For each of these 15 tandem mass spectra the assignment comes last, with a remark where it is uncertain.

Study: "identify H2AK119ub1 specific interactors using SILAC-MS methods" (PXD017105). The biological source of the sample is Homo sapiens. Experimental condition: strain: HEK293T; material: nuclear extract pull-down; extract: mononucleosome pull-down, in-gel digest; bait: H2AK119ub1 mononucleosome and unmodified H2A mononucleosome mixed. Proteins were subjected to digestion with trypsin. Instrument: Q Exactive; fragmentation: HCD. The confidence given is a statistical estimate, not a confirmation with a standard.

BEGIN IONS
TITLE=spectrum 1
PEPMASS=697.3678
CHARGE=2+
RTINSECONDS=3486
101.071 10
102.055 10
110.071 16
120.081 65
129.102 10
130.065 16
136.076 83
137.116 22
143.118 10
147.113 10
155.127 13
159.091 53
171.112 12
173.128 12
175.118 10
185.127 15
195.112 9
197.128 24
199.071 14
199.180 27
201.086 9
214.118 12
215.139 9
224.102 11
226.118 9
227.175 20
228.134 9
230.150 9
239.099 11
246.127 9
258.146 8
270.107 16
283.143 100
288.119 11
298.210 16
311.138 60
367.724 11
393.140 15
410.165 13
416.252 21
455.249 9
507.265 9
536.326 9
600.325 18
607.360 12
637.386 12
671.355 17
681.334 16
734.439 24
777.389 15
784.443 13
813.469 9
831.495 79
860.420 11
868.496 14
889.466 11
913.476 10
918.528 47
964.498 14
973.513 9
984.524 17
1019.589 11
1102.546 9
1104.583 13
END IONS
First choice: YFVAELAAM(+15.99)NIK(+8.01), 90%
Formula: C58[13C]6H100N12[15N]2O18S
Mass error: +0.6 ppm
Matched intensity: 36%
Bonds covered: 6 of 11
Source protein: DNA-directed RNA polymerase I subunit RPA2 (POLR1B, Q9H9Y6)
Species: Homo sapiens
Order not fixed by the main ion series: Y1-F2, A4-E5, A8-I11
Matched peaks: immonium E = 102.06; immonium F = 120.08; immonium Y = 136.08; y_1-H2O = 137.12; y_1 = 155.13; a_2 = 283.14; b_2 = 311.14; y_5-CH4SO = 536.33; y_5 = 600.33; y_6-CH4SO = 607.36; y_6 = 671.36; y_7 = 784.44; y_9 = 984.52; y_10-CH4SO = 1019.59

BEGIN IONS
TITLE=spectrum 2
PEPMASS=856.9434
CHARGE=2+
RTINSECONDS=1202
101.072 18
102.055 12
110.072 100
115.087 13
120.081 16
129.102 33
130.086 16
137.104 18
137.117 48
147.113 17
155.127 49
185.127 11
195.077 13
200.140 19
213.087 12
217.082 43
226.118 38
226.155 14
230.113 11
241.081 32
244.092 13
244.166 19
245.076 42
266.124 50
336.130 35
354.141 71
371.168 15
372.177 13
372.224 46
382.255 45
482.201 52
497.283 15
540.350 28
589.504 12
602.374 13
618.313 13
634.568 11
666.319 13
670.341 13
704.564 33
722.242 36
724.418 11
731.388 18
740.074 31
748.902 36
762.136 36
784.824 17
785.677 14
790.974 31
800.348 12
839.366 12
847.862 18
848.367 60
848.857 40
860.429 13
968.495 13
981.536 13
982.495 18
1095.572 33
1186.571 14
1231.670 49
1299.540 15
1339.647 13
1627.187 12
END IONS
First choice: SEHQK(+8.01)LEENIDNIK(+8.01), 99%
Formula: C59[13C]12H117N17[15N]4O27
Mass error: +0.6 ppm
Matched intensity: 43%
Bonds covered: 10 of 13
Source protein: DNA repair protein RAD50 (RAD50, Q92878)
Species: Homo sapiens
Order not fixed by the main ion series: S1-E2, N9-I10, N12-I13
Matched peaks: immonium Q = 101.07; immonium E = 102.06; immonium H = 110.07; y_1-H2O = 137.12; y_1 = 155.13; b_2 = 217.08; b_3-H2O = 336.13; b_3 = 354.14; LEE internal = 372.18; y_3 = 382.26; b_4 = 482.20; y_4 = 497.28; b_5 = 618.31; b_11^2 = 666.32; y_6 = 724.42; b_6 = 731.39; y_12^2 = 748.90; b_7 = 860.43; y_8 = 982.50; y_9 = 1095.57; y_10 = 1231.67

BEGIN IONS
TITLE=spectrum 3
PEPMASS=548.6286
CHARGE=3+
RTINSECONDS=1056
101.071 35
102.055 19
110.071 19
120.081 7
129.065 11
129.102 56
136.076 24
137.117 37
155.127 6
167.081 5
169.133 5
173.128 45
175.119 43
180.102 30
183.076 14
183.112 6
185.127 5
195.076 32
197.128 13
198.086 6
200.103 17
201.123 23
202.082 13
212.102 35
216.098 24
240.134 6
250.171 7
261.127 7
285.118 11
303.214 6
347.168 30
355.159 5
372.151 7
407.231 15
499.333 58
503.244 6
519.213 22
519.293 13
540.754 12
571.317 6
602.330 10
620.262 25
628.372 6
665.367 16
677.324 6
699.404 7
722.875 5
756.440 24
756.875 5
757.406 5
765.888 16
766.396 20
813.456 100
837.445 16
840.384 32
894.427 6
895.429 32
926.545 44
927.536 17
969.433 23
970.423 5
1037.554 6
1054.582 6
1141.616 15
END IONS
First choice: ISSNTSQLGGAEPVKR, 99%
Formula: C68H118N22O25
Mass error: +0.1 ppm
Matched intensity: 45%
Bonds covered: 12 of 15
Source protein: HMG box transcription factor BBX (BBX, Q8WY36)
Species: Homo sapiens
Cleavage: one end was not made by the enzyme
Order not fixed by the main ion series: S3-T5, P13-V14
Matched peaks: immonium Q = 101.07; immonium E = 102.06; a_2 = 173.13; y_1 = 175.12; b_2-H2O = 183.11; b_2 = 201.12; y_4^2 = 250.17; y_2 = 303.21; GAEP internal = 355.16; y_8^2 = 407.23; y_4 = 499.33; b_5 = 503.24; y_10-NH3^2 = 519.29; y_11^2 = 571.32; y_5 = 628.37; y_6 = 699.40; y_7 = 756.44; y_15^2 = 765.89; y_15^2 M+1 = 766.40; y_8 = 813.46; y_9 = 926.55; y_10-NH3 = 1037.55; y_10 = 1054.58; y_11 = 1141.62

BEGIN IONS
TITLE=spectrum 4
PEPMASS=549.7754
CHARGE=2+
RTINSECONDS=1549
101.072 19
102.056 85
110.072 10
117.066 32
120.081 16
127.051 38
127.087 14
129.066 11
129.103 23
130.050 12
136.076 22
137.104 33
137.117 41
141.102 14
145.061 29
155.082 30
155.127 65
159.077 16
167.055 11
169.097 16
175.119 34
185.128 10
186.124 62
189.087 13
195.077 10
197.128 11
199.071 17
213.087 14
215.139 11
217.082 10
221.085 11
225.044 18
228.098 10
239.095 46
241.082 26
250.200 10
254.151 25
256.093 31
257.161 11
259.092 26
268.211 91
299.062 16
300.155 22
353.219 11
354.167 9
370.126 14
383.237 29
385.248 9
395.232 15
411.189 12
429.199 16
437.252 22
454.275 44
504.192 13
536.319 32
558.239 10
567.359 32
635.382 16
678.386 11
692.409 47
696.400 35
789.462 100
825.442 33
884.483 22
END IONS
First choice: GSEEELADIK(+8.01), 99%
Formula: C39[13C]6H75N9[15N]2O20
Mass error: +2.8 ppm
Matched intensity: 42%
Bonds covered: 8 of 9
Source protein: DnaJ homolog subfamily C member 9 (DNAJC9, Q8WXX5)
Species: Homo sapiens
Order not fixed by the main ion series: G1-S2
Matched peaks: immonium E = 102.06; a_2 = 117.07; b_2-H2O = 127.05; y_1-H2O = 137.12; b_2 = 145.06; y_1 = 155.13; y_2-H2O = 250.20; b_3-H2O = 256.09; y_2 = 268.21; LAD internal = 300.16; y_3 = 383.24; ELAD internal = 429.20; y_4-NH3 = 437.25; y_4 = 454.28; y_5 = 567.36; y_6-H2O = 678.39; y_6 = 696.40; y_7 = 825.44

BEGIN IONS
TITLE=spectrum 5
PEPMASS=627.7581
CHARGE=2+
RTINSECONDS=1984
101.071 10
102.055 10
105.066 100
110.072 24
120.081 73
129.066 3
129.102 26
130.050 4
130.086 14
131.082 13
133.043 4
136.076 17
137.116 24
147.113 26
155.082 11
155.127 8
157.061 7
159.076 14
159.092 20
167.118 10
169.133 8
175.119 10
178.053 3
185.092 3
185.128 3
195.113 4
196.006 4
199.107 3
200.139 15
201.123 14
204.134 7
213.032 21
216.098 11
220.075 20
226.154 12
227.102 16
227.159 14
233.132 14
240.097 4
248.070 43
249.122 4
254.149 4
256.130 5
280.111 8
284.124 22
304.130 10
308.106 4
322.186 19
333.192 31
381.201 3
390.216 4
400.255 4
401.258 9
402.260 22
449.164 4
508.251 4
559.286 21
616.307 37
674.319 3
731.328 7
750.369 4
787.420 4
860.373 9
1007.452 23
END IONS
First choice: SC(+57.02)FEDPE(+57.02)WK, 55%; SC(+57.02)FED(+57.02)PEWK, 15%
Matched peaks (top candidate): immonium E = 102.06; immonium F = 120.08; y_1-H2O = 129.10; y_1-NH3 = 130.09; immonium C(cam) = 133.04; y_1 = 147.11; immonium W = 159.09; a_2 = 220.08; b_2 = 248.07; y_2 = 333.19; y_4 = 616.31; y_5 = 731.33; y_6 = 860.37; y_7 = 1007.45

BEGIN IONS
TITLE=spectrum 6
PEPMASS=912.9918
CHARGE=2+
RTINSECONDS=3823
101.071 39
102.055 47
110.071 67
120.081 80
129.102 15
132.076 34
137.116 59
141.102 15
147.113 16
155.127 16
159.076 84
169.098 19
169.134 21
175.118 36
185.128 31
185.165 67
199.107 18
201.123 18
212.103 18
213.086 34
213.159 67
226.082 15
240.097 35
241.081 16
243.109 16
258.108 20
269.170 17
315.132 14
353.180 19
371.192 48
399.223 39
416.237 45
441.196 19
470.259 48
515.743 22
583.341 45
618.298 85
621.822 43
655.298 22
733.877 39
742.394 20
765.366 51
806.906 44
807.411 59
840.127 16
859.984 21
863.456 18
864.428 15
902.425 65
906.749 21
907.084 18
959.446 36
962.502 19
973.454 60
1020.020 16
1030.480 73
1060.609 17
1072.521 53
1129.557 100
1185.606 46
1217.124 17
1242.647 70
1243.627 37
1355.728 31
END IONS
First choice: VLEQLIVAH(+57.02)FPMQSR, 75%
Matched peaks: immonium Q = 101.07; immonium E = 102.06; immonium H = 110.07; immonium F = 120.08; y_1 = 175.12; a_2 = 185.17; b_2 = 213.16; EQ-H2O internal = 240.10; EQ internal = 258.11; LEQ-H2O internal = 353.18; LEQ internal = 371.19; b_4 = 470.26; y_8^2 = 515.74; b_5 = 583.34; y_5 = 618.30; y_10^2 = 621.82; y_12-NH3^2 = 733.88; y_12^2 = 742.39; y_6 = 765.37; y_13^2 = 806.91; y_13^2 M+1 = 807.41; y_14^2 = 863.46; y_7 = 959.45; y_8 = 1030.48; b_9 = 1060.61; y_9 = 1129.56; y_10 = 1242.65; y_11 = 1355.73

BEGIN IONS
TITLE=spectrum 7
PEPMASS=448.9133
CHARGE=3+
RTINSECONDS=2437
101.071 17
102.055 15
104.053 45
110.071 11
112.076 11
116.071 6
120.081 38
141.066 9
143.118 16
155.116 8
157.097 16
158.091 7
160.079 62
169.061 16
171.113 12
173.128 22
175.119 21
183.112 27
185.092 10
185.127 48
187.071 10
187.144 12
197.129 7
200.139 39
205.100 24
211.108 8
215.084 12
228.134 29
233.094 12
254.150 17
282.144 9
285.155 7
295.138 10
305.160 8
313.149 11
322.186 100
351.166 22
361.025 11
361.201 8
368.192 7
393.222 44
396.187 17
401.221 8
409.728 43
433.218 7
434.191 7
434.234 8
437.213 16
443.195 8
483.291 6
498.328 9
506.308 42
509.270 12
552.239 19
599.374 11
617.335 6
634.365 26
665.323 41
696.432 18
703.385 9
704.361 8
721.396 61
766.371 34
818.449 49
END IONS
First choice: EGLNLPSQLAHR(+10.01), 99%
Formula: C51[13C]6H95N15[15N]4O18
Mass error: -0.3 ppm
Matched intensity: 55%
Bonds covered: 8 of 11
Source protein: Replication factor C subunit 3 (RFC3, P40938)
Species: Homo sapiens
Order not fixed by the main ion series: E1-G2, L3-L5
Matched peaks: immonium Q = 101.07; a_1 = 102.06; immonium H = 110.07; GL-CO internal = 143.12; PS-CO internal = 157.10; b_2-H2O = 169.06; GL internal = 171.11; PS internal = 185.09; y_1 = 185.13; b_2 = 187.07; LN-CO internal = 200.14; LN internal = 228.13; b_3-H2O = 282.14; GLN internal = 285.16; PSQ-H2O internal = 295.14; y_2-NH3 = 305.16; PSQ internal = 313.15; y_2 = 322.19; y_6^2 = 361.20; y_3 = 393.22; b_4-H2O = 396.19; y_7^2 = 409.73; y_4 = 506.31; b_5-H2O = 509.27; y_5-NH3 = 617.34; y_5 = 634.37; y_6-H2O = 703.39; y_6 = 721.40; y_7 = 818.45

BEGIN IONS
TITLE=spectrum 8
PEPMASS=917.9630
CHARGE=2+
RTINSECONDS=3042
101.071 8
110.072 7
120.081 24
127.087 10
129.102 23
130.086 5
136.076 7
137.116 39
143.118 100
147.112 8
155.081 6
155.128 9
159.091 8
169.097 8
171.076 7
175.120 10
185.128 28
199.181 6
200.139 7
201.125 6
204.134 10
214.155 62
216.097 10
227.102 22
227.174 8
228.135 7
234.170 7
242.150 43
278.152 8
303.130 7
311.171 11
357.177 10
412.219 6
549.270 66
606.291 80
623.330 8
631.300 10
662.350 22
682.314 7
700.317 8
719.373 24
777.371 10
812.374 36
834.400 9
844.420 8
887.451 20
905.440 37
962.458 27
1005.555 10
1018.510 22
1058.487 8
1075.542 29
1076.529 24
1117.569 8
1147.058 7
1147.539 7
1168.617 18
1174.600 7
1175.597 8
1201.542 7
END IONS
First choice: (+57.02)-LASTNSSVLGADLPSSMK, 70%
Matched peaks: y_1-H2O = 129.10; y_1-NH3 = 130.09; a_1 = 143.12; y_1 = 147.11; a_2 = 214.16; b_2 = 242.15; y_2 = 278.15; STN internal = 303.13; b_3-H2O = 311.17; LGAD internal = 357.18; b_4-H2O = 412.22; y_5 = 549.27; b_6 = 631.30; y_6 = 662.35; b_7-H2O = 700.32; y_7 = 777.37; y_9 = 905.44; y_10 = 1018.51

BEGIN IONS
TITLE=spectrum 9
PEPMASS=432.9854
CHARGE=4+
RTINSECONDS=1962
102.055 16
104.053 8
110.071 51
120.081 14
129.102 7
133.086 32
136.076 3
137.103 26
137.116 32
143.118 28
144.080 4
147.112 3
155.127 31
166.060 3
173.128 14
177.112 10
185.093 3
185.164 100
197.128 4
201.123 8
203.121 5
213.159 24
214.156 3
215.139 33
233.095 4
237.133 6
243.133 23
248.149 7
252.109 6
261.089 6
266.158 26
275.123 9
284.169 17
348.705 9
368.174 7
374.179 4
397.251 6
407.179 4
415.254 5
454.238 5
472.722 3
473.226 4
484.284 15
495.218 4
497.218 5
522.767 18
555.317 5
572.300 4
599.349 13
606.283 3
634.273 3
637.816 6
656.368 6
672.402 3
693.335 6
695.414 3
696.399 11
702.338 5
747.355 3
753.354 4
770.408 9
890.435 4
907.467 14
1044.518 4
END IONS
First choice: LVLEMVHHNTASLEK(+8.01), 99%
Formula: C69[13C]6H125N19[15N]2O23S
Mass error: +0.3 ppm
Matched intensity: 70%
Bonds covered: 13 of 14
Source protein: Tyrosine-protein kinase BAZ1B (BAZ1B, Q9UIG0)
Species: Homo sapiens
Order not fixed by the main ion series: L1-V2
Matched peaks: immonium E = 102.06; immonium M = 104.05; immonium H = 110.07; y_1-H2O = 137.12; y_1 = 155.13; SL-CO internal = 173.13; a_2 = 185.16; SL internal = 201.12; b_2 = 213.16; LE-CO internal = 215.14; EM-CO internal = 233.10; VH internal = 237.13; LE internal = 243.13; HN internal = 252.11; EM internal = 261.09; y_2-H2O = 266.16; HH internal = 275.12; y_2 = 284.17; MVH internal = 368.17; y_3 = 397.25; y_8^2 = 454.24; y_4 = 484.28; EMVH internal = 497.22; y_9^2 = 522.77; y_5 = 555.32; y_10^2 = 572.30; y_11^2 = 637.82; y_6 = 656.37; y_12-H2O^2 = 693.34; y_12^2 = 702.34; y_7 = 770.41; y_8-NH3 = 890.44; y_8 = 907.47; y_9 = 1044.52

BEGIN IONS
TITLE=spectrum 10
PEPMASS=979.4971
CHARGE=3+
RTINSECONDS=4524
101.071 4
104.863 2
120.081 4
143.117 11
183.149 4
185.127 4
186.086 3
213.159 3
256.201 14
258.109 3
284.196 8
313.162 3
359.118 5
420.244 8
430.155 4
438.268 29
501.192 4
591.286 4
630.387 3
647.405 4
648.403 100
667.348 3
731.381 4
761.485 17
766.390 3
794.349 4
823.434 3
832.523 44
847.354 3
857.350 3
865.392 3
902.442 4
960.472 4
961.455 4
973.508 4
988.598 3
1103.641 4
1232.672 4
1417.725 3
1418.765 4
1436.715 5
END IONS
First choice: MTEFGNLALIDQDAGQEDGVAIPLPGVR(+10.01), 90%
Formula: C121[13C]6H204N30[15N]4O43S
Mass error: +2.4 ppm
Matched intensity: 68%
Bonds covered: 8 of 27
Source protein: Periodic tryptophan protein 2 homolog (PWP2, Q15269)
Species: Homo sapiens
Order not fixed by the main ion series: M1-Q16, D18-V20, P23-L24, P25-G26
Matched peaks: immonium Q = 101.07; immonium F = 120.08; y_1 = 185.13; GQ internal = 186.09; QE internal = 258.11; y_2 = 284.20; DQD internal = 359.12; DQDA internal = 430.16; y_4 = 438.27; y_6 = 648.40; y_7 = 761.49; y_8 = 832.52; b_8-NH3 = 847.35; y_11 = 1103.64; y_12 = 1232.67

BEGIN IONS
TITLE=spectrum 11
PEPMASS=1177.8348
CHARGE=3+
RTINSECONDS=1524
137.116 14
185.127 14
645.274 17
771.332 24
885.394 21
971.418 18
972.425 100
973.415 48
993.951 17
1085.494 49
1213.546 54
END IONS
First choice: K(+8.01)GNENQDESQTSASSC(+57.02)DETEIQISNQEEAER(+10.01), 60%
Matched peaks: y_1 = 185.13; y_7 = 885.39; y_8 = 972.43; y_9 = 1085.49; y_10 = 1213.55

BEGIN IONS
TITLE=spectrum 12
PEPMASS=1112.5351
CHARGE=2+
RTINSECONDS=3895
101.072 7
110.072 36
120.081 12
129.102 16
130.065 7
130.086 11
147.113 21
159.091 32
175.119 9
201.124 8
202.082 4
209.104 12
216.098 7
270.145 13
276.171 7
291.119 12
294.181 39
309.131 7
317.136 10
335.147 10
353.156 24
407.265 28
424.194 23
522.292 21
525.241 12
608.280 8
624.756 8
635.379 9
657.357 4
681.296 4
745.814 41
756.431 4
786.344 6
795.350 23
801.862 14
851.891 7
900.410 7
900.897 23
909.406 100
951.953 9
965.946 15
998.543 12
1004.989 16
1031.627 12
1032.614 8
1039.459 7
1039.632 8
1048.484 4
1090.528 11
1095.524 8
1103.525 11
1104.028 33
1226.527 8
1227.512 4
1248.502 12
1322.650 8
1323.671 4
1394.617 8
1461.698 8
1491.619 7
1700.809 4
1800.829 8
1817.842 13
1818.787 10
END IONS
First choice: unidentified

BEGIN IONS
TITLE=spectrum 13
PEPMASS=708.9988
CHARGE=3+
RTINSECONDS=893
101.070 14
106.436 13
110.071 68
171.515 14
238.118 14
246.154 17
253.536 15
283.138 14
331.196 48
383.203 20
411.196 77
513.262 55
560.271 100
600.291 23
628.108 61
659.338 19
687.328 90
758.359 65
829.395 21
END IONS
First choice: GGPGAAPGGASPASSSSAASSPSSGR(+10.01), 60%
Matched peaks: GPGA internal = 283.14; a_6 = 383.20; b_6 = 411.20; y_5 = 513.26; y_6 = 600.29; y_7 = 687.33; y_8 = 758.36; y_9 = 829.40

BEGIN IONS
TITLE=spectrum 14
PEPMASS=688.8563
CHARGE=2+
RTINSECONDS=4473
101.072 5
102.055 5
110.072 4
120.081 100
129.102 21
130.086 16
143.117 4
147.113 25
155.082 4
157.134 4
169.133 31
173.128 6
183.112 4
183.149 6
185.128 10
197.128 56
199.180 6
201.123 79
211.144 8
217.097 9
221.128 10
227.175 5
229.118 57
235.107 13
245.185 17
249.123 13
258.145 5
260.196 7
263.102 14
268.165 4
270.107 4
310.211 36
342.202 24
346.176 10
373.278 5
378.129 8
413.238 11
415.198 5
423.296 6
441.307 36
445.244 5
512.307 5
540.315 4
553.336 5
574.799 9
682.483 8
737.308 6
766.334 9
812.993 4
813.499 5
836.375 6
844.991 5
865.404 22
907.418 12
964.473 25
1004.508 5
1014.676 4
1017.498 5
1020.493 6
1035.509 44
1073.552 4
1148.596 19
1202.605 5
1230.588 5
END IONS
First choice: DLLAVVFYGTEK, carrying a sodium ion in place of a proton (+21.982 Da) at an undetermined site, 90%
Source protein: X-ray repair cross-complementing protein 6 (XRCC6, P12956)
Species: Homo sapiens
Matched peaks: immonium F = 120.08; y_1-H2O = 129.10; y_1-NH3 = 130.09; y_1 = 147.11; LA-CO internal = 157.13; LA internal = 185.13; LL-CO internal = 199.18; a_2 = 201.12; LL internal = 227.18; b_2 = 229.12; b_3 = 342.20; b_4 = 413.24; b_5 = 512.31; y_10^2 = 574.80; y_6 = 766.33; y_7 = 865.40; y_8 = 964.47; y_9-H2O = 1017.50; y_9 = 1035.51; y_10 = 1148.60; a_11 = 1202.61; b_11 = 1230.59

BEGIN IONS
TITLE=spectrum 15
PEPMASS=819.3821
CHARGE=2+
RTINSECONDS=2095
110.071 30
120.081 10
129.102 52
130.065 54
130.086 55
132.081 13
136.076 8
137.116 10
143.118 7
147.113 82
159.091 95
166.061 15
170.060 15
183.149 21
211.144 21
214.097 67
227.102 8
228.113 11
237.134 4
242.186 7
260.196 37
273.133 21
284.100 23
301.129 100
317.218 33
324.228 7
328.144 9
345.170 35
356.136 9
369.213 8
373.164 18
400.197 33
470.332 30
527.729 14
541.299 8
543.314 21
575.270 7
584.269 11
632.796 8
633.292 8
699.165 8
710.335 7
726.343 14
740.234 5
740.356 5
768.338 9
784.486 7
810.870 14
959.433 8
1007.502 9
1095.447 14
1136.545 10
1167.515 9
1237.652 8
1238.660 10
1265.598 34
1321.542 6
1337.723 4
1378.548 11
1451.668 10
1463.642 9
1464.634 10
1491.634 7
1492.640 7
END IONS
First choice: no reliable match